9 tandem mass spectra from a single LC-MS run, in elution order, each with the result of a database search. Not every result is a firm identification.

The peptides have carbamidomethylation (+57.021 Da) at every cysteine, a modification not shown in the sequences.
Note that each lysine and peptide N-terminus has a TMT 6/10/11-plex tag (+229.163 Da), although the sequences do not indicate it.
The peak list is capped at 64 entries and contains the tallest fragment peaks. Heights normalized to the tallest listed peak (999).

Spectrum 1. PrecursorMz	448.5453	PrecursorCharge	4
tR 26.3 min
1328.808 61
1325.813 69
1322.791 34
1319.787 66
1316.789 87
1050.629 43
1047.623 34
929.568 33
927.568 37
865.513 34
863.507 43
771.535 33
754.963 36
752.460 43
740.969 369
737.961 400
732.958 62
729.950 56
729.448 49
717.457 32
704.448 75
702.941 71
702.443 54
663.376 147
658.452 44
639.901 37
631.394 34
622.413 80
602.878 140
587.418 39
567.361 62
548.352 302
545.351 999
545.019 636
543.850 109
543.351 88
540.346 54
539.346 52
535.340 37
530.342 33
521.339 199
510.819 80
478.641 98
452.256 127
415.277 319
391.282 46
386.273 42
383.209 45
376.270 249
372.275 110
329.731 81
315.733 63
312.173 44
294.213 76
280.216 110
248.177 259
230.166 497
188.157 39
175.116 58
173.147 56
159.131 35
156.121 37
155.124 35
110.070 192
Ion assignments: whole tag (230.166); b5+++ (415.277); y3 (548.352); y1 (376.270); y4 (663.376); y7++ (602.878); b2++ (329.731); y5++ (510.819); b5++ (622.413); b1++ (294.213); y6++ (567.361); b2 (658.452); b3++ (386.273); b1 (587.418); y3-H2O (530.342); b3 (771.535)
ID: KAIKDTAK
Posterior probability: 0.90
Other possibilities: -

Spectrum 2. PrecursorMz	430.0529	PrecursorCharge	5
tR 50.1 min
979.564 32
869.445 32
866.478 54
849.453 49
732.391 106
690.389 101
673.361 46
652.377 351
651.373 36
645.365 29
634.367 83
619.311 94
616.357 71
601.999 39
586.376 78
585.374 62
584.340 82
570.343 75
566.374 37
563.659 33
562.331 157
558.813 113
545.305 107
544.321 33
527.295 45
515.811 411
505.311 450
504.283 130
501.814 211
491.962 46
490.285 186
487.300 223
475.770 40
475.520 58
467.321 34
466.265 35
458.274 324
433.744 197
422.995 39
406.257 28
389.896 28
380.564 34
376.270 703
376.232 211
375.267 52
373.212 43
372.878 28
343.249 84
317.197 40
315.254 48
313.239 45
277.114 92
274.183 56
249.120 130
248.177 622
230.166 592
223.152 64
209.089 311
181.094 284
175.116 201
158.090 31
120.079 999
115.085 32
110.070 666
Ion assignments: no assignments
ID: no reliable match

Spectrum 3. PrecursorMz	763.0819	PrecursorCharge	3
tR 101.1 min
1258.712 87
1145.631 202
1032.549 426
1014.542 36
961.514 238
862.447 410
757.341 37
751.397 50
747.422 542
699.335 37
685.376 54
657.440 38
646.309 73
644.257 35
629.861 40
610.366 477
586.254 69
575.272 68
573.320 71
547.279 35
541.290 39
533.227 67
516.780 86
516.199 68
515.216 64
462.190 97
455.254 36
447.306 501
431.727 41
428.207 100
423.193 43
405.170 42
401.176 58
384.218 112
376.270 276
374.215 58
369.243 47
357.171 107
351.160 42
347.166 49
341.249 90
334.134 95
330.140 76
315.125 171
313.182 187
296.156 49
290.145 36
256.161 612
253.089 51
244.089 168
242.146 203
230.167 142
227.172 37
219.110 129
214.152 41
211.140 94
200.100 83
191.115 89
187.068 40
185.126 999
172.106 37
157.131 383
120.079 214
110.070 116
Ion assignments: no assignments
ID: no peptide assigned

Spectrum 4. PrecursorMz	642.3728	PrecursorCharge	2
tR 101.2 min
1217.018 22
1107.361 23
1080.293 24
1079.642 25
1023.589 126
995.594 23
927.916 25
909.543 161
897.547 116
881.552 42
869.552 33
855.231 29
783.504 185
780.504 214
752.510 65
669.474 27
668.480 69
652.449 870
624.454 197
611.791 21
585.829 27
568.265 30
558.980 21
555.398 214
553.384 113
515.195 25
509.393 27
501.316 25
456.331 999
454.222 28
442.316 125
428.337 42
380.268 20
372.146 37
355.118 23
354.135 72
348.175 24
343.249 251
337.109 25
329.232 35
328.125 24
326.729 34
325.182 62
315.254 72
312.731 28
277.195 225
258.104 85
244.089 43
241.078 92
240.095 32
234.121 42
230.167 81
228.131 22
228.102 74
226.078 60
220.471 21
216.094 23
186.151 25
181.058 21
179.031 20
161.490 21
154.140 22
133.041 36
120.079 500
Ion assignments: no assignments
ID: not identified

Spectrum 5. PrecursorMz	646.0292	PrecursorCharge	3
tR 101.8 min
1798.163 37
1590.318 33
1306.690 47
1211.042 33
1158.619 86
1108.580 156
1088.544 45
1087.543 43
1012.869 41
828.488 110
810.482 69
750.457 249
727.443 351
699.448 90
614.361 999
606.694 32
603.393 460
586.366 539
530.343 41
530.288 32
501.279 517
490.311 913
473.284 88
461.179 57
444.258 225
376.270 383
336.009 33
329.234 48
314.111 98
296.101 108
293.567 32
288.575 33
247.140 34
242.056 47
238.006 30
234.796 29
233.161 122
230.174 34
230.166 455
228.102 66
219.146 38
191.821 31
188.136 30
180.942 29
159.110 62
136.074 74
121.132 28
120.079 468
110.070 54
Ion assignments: no assignments
ID: unassigned

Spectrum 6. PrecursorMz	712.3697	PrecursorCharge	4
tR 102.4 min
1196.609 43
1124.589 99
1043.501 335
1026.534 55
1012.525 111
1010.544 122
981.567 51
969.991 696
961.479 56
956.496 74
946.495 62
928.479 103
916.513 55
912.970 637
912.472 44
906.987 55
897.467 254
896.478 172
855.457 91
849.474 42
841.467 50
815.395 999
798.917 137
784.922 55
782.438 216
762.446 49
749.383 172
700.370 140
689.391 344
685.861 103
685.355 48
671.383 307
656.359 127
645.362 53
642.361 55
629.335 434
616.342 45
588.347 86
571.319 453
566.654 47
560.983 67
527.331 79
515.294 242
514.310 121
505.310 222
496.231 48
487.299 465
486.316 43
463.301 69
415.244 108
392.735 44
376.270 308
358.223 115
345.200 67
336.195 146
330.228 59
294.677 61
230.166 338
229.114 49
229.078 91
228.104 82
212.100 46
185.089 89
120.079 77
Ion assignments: no assignments
ID: not identified

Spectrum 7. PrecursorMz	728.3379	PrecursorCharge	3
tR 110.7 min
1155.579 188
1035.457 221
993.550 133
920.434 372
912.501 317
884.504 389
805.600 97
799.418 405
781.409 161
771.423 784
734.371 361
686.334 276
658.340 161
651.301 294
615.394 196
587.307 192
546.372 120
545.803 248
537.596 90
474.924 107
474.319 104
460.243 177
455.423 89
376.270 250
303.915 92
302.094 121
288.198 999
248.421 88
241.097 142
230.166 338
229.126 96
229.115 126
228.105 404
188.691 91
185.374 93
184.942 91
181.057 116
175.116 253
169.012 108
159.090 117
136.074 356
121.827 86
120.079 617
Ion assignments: no assignments
ID: no peptide assigned

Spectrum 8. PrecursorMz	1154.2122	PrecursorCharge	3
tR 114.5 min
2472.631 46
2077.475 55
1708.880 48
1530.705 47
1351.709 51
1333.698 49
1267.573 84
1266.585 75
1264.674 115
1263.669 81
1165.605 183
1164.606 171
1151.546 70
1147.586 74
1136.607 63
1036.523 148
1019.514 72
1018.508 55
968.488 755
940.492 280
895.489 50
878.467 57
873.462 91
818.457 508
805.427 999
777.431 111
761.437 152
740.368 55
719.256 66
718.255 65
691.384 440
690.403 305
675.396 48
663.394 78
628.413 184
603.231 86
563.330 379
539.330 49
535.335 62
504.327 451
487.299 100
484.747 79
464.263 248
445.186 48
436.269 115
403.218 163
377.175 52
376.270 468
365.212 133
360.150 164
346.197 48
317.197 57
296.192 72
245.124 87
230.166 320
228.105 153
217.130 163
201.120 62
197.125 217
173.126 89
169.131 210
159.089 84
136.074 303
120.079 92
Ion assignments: no assignments
ID: unassigned

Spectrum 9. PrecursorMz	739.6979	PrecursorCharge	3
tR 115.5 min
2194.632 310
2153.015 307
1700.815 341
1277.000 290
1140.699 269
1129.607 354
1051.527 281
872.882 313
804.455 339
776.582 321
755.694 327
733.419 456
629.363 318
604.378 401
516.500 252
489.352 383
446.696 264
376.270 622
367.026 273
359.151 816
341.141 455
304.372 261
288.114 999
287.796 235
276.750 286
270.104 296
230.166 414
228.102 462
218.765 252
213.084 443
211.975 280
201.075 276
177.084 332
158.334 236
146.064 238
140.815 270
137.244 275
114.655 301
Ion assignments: no assignments
ID: unidentified

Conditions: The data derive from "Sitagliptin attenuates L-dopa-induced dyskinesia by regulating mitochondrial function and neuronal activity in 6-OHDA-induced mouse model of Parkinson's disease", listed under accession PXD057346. Biological source: Mus musculus. Conditions of this sample: run type: fraction series; material: striatum; mixed conditions: vehicle + L-dopa and sitagliptin + L-dopa; fraction: fraction 01. Digestion was done with trypsin. Data were collected with HCD fragmentation on Orbitrap Exploris 240.